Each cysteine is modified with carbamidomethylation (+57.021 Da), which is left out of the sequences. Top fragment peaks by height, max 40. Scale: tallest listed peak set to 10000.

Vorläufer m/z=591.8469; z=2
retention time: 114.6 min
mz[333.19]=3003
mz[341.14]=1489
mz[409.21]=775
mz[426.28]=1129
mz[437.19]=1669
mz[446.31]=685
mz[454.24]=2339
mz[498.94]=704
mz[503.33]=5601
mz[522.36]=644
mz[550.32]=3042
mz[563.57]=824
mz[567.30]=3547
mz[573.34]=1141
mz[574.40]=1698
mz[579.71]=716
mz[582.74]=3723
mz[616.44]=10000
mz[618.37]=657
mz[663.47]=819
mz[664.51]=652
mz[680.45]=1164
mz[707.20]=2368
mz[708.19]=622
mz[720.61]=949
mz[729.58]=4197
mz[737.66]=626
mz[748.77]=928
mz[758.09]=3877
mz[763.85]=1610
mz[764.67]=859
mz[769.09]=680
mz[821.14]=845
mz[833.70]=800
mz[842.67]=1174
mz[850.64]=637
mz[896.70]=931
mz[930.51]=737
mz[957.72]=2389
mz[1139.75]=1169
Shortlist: {"[+26.0157]-QADLIIGIGTR": "highly likely"}
From protein: 3D-(3,5/4)-trihydroxycyclohexane-1,2-dione hydrolase (iolD, P42415)
Neutral mass: 1181.679 Da
Stretches of unproven order: Q1-A2, G9-R11
Fragment ions: 616.44 [y6] | 503.33 [y5] | 729.58 [y7] | 582.74 [p-H2O^2] | 567.30 [b5] | 550.32 [b5-NH3] | 333.19 [y3] | 957.72 [y9] | 454.24 [b4] | 437.19 [b4-NH3] | 341.14 [b3] | 842.67 [y8] | 680.45 [b6] | 426.28 [a4] | 663.47 [b6-NH3] | 446.31 [y4] | 850.64 [b8]

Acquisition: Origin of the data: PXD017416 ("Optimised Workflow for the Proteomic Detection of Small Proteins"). organism=Bacillus subtilis subsp. subtilis str. 168. Experimental condition: strain: 168 trp+; material: cells; extract: trypsin digest; method: LTQ Orbitrap Elite, CID. The proteins were cleaved with trypsin. For these spectra the fragmentation method was CID. MS2 resolution: low (0.5 m/z tolerance).